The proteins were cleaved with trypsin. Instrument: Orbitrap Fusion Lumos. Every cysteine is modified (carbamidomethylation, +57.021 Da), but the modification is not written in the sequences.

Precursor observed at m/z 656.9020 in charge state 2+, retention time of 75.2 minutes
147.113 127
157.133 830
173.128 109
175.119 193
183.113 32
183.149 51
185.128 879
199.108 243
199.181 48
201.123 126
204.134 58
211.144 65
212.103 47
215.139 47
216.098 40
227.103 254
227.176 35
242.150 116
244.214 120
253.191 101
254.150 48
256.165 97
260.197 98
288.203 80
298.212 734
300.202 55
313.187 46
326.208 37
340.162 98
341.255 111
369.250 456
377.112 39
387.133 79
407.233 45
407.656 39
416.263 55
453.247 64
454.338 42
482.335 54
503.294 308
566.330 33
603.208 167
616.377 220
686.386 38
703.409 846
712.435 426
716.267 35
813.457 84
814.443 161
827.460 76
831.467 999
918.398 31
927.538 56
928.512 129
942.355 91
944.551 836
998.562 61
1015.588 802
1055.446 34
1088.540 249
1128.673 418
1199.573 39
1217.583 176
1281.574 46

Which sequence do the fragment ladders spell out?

For the precursor at m/z 656.9020 in charge state 2+, the neutral mass is 1311.789 Da.

With water plus a proton (19.018) as the starting point, the y ladder from the C-terminus reads:
y1 175.119: +156.101 = R
y2 288.203: +113.084 = L/I
y3 416.263: +128.060 = Q
y4 503.294: +87.031 = S
y5 616.377: +113.083 = L/I
y6 703.409: +87.032 = S
y7 831.467: +128.058 = Q
y8 944.551: +113.084 = L/I
y9 1015.588: +71.037 = A
y10 1128.673: +113.085 = L/I
Intact peptide (MH+) less the final y ion: 184.12 = a gap consistent with A + L/I

b ladder as read from the N-terminus, with a proton (1.007) as the base:
b2 185.128: +184.121 = a gap consistent with A + L/I
b3 298.212: +113.084 = L/I
b4 369.250: +71.038 = A
b5 482.335: +113.085 = L/I

Combined: {184.121}LALQSLSQLR. These steps give only the mass of each gap. Each L may be isoleucine.

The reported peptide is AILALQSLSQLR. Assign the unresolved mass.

Gap 184.121 -> AI (184.121)
Total: 1311.787 Da calculated, 1311.789 Da from the precursor.

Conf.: confident
Explained peaks: 157.133 a2, 173.128 internal SL-CO, 175.119 y1, 183.113 internal SL-H2O, 185.128 b2, 199.181 internal IL-CO, 201.123 internal SL, 216.098 internal QS, 227.176 internal IL, 242.150 internal LQ, 288.203 y2, 298.212 b3, 313.187 internal ALQ, 341.255 a4, 369.250 b4, 407.233 y7-H2O++, 416.263 y3, 454.338 a5, 482.335 b5, 503.294 y4, 616.377 y5, 686.386 y6-NH3, 703.409 y6, 813.457 y7-H2O, 814.443 y7-NH3, 831.467 y7, 944.551 y8, 998.562 y9-NH3, 1015.588 y9, 1128.673 y10